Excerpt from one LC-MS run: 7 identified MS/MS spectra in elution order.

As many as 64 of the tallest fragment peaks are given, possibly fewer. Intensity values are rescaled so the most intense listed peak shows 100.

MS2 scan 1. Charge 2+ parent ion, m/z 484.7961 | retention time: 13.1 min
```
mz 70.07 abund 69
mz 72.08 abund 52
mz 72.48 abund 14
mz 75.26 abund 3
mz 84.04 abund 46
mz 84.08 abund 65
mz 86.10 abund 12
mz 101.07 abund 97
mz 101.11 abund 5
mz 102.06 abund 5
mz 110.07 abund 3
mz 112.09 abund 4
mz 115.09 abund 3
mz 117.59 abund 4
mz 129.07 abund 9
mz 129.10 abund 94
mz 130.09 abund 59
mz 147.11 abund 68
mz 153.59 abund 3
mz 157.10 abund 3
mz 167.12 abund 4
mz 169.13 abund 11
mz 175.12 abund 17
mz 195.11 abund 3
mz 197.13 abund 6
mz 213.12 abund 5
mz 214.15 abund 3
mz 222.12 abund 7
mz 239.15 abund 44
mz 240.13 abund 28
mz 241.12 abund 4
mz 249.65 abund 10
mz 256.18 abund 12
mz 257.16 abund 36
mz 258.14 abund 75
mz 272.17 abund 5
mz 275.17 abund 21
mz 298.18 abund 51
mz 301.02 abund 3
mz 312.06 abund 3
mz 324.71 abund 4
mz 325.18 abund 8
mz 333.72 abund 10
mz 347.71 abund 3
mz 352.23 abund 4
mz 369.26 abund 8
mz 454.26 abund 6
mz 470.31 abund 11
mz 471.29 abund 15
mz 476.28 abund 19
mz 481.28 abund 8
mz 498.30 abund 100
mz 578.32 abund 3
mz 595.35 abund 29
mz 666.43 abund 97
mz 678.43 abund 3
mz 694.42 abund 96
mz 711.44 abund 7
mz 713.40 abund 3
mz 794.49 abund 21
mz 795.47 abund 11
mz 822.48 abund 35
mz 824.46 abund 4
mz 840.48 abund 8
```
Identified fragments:
y(1) +K	147.11
y(2) +Q	275.17
y(4) +PV	471.29
b(2) +VR	256.18
b(3) +L	369.26
b(4) +E	498.30
b(4)^2+	249.65
b(5) +P	595.35
b(5)^2+	298.18
b(6) +V	694.42
b(6)^2+	347.71
b(7) +Q	822.48
y(1)-H2O	129.10
y(1)-NH3	130.09
y(2)-H2O	257.16
y(2)-NH3	258.14
y(4)-NH3	454.26
b(2)-NH3	239.15
b(3)-NH3	352.23
b(4)-NH3	481.28
b(5)-NH3	578.32
a(4)	470.31
a(6)	666.43
a(7)	794.49
precursor-NH3^2+	476.28
int. PV-CO	169.13
int. PV	197.13
int. PVQ	325.18
immonium P	70.07
immonium V	72.08
immonium E-H2O	84.04
immonium K-NH3	84.08
immonium L/I	86.10
immonium Q	101.07
immonium K	101.11
immonium E	102.06
immonium R-NH3	112.09
Sequences that fit:
* VRLEPVQK	99%
Modified residues: none
Elemental formula: C43H77N13O12
Explained intensity: 88%
Neutral mass: 967.578 Da
Residues the ladder does not order: V1-R2

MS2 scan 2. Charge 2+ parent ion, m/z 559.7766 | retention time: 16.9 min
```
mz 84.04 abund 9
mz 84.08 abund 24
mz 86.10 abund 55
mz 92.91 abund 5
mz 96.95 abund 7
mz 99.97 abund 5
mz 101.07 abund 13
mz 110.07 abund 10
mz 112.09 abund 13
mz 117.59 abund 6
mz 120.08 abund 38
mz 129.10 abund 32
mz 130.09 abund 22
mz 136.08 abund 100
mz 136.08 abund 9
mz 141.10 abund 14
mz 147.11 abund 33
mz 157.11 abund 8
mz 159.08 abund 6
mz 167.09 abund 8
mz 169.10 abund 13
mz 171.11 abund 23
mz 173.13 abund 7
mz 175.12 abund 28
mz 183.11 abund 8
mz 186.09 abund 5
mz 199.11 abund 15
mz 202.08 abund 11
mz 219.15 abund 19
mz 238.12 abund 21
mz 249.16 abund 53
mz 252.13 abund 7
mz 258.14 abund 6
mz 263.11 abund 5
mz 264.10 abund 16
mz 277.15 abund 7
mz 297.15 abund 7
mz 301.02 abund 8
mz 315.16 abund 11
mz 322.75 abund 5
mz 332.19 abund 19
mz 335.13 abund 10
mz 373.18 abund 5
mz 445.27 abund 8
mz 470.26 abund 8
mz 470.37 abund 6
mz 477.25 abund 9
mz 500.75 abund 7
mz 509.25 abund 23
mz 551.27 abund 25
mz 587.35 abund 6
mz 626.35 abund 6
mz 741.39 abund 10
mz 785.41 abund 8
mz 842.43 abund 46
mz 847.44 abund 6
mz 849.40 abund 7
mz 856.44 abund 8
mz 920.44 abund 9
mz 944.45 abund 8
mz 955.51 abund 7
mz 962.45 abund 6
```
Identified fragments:
y(1) +K	147.11
y(3) +GQ	332.19
y(4) +I	445.27
y(6) +AA	587.35
y(8) +DM(+15.99)	849.40
y(9) +A	920.44
y(10)^2+ +P	509.25
b(2) +TP	199.11
y(1)-H2O	129.10
y(1)-NH3	130.09
y(2)-NH3	258.14
y(3)-NH3	315.16
y(8)-CH4SO	785.41
y(10)-CH4SO^2+	477.25
y(10)-NH3^2+	500.75
b(3)-H2O	252.13
a(2)	171.11
immonium Q-NH3	84.04
immonium K-NH3	84.08
immonium L/I	86.10
immonium Q	101.07
Sequences that fit:
* TPADM(+15.99)AAIGQK	99%
Modified residues: oxidation on M5
Elemental formula: C46H79N13O17S
Explained intensity: 37%
Neutral mass: 1117.539 Da
Residues the ladder does not order: D4-M5, G9-Q10

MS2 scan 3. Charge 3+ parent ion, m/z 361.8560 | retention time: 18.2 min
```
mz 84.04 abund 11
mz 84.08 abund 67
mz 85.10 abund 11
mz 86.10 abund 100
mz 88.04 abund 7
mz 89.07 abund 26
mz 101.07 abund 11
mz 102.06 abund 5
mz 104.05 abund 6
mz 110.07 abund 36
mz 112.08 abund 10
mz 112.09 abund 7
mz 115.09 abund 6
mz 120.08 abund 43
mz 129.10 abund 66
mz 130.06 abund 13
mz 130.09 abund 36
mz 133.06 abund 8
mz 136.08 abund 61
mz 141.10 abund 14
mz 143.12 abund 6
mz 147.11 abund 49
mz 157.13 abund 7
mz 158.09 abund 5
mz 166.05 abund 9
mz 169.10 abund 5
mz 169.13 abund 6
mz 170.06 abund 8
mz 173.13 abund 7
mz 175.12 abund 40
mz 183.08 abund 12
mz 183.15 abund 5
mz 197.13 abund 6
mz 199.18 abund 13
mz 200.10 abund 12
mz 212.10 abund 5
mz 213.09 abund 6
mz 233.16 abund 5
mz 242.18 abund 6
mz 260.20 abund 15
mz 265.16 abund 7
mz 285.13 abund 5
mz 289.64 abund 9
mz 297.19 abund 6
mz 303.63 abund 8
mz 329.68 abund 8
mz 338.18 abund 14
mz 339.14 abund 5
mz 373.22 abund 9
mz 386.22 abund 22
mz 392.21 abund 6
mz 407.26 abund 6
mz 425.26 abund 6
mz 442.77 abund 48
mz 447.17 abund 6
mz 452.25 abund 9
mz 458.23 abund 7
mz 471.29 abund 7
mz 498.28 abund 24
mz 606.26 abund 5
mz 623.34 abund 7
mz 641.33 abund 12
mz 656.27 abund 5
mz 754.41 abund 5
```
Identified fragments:
y(1) +K	147.11
y(2) +L	260.20
y(3) +F	407.26
y(7)^2+	458.23
y(8)^3+ +P	338.18
b(2) +AP	169.10
y(1)-H2O	129.10
y(1)-NH3	130.09
y(2)-H2O	242.18
y(6)-NH3^2+	392.21
a(2)	141.10
int. PDQQH	606.26
immonium Q-NH3	84.04
immonium K-NH3	84.08
immonium L/I	86.10
immonium D	88.04
immonium Q	101.07
immonium H	110.07
immonium F	120.08
Sequences that fit:
* APDQQHFLK	95%
Modified residues: none
Elemental formula: C49H74N14O14
Explained intensity: 50%
Neutral mass: 1082.546 Da
Residues the ladder does not order: D3-H6

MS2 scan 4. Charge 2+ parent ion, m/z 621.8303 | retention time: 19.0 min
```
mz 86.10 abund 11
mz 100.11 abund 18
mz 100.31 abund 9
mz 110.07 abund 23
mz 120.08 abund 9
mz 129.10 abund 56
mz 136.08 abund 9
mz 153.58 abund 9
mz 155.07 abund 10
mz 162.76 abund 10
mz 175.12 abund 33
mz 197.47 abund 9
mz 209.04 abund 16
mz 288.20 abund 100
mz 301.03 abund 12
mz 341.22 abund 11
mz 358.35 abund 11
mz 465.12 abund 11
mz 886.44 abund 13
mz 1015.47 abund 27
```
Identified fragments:
y(1) +R	175.12
y(2) +I	288.20
y(7)	886.44
immonium L/I	86.10
immonium H	110.07
immonium F	120.08
Sequences that fit:
* KVEAHNFEIR	90%
Modified residues: none
Elemental formula: C55H87N17O16
Explained intensity: 46%
Neutral mass: 1241.646 Da
Residues the ladder does not order: K1-E3, A4-E8

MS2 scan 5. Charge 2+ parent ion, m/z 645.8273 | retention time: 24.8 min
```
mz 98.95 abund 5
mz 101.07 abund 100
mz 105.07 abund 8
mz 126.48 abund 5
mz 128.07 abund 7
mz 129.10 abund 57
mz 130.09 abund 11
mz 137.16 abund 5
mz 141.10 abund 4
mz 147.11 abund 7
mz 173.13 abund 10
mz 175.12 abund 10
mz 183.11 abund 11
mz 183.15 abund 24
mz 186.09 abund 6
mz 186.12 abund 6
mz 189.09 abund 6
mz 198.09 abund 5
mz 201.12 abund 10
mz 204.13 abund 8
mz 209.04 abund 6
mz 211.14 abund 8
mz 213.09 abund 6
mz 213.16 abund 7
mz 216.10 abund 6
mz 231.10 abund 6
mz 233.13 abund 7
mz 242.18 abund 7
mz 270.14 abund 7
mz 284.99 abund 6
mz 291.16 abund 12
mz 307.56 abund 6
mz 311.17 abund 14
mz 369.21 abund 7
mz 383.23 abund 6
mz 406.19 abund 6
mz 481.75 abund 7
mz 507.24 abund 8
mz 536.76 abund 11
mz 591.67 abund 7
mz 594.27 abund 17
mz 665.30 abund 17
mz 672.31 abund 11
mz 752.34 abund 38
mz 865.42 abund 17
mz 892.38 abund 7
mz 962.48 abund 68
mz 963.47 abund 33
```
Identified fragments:
y(1) +K	147.11
y(2) +G	204.13
y(3) +S	291.16
y(4) +D	406.19
y(5) +T	507.24
y(6) +S	594.27
y(7) +A	665.30
y(8) +S	752.34
y(9) +L	865.42
y(10) +P	962.48
y(10)^2+	481.75
b(2) +LS	201.12
y(1)-H2O	129.10
y(1)-NH3	130.09
y(2)-H2O	186.12
y(11)-H2O^2+	536.76
b(2)-H2O	183.11
b(3)-H2O	311.17
a(2)	173.13
int. PL-CO	183.15
int. ST	189.09
int. SQ-H2O	198.09
int. PL	211.14
int. SQ	216.10
int. PLSA	369.21
immonium Q	101.07
Sequences that fit:
* LSQPLSASTDSGK	99%
Modified residues: none
Elemental formula: C53H91N15O22
Explained intensity: 74%
Neutral mass: 1289.640 Da
Residues the ladder does not order: L1-S2

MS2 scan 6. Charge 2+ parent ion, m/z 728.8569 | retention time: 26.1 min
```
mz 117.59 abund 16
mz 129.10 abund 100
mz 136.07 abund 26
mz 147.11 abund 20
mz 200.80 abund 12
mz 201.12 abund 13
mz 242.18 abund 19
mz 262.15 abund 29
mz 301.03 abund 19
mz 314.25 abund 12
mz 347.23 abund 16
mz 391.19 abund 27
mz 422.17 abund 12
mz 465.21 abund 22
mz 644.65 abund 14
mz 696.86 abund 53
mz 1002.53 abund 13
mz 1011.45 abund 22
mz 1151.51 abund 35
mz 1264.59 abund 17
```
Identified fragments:
y(2) +SR	262.15
y(3) +E	391.19
y(8)	1011.45
b(2) +KL	242.18
b(9)-CH4SO	1002.53
b(11)-H2O	1264.59
precursor-CH4SO^2+	696.86
immonium Y	136.07
Sequences that fit:
* KLGM(+15.99)TQIYDESR	90%
Modified residues: oxidation on M4
Elemental formula: C61H101N17O22S
Explained intensity: 41%
Neutral mass: 1455.699 Da
Residues the ladder does not order: K1-L2, G3-M4, T5-D9, S11-R12

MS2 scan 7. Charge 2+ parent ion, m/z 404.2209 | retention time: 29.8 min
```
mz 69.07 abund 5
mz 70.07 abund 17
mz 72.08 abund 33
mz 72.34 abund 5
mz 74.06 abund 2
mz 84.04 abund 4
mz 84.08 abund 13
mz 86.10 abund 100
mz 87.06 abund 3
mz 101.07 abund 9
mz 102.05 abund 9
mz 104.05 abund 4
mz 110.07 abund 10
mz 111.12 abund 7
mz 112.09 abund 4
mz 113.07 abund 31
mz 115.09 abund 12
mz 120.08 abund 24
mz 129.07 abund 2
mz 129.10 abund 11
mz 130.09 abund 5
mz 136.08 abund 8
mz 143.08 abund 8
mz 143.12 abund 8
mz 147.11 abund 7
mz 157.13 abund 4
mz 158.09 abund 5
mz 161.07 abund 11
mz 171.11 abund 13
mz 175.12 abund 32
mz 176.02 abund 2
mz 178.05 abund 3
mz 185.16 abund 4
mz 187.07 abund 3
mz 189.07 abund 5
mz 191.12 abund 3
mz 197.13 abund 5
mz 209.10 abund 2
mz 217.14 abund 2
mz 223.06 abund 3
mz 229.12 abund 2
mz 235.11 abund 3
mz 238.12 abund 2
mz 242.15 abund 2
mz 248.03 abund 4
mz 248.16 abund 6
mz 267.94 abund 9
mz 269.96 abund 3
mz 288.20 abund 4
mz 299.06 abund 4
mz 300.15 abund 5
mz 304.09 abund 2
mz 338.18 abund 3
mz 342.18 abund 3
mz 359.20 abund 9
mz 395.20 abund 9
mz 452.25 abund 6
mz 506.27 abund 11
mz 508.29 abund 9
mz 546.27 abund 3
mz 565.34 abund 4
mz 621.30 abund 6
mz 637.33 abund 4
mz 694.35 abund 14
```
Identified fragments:
y(1) +R	175.12
y(2) +Y	338.18
y(3) +G	395.20
y(4) +L	508.29
y(5) +E	637.33
y(6) +G	694.35
b(2) +LG	171.11
b(3) +E	300.15
y(1)-NH3	158.09
b(5)-H2O	452.25
a(2)	143.12
immonium E-H2O	84.04
immonium L/I	86.10
immonium E	102.05
immonium R-NH3	112.09
immonium Y	136.08
Sequences that fit:
* LGELGYR	99%
Modified residues: none
Elemental formula: C36H58N10O11
Explained intensity: 41%
Neutral mass: 806.427 Da
Residues the ladder does not order: none

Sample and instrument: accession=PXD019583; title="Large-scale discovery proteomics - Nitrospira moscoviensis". The biological material was derived from Nitrospira moscoviensis. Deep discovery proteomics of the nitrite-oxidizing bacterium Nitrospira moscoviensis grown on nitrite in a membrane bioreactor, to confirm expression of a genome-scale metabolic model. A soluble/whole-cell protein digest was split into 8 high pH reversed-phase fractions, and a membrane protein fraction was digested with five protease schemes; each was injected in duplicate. Sample details: run type: fraction series; strain: M-1; genome: NZ_CP011801.1; material: cells; medium: NOB mineral salts medium with nitrite; setting: membrane bioreactor, steady state; extract: soluble protein fraction, high pH reversed-phase fractionated; fraction: high pH fraction 3. Enzymatic digestion was performed using trypsin. Spectrometer: Q Exactive.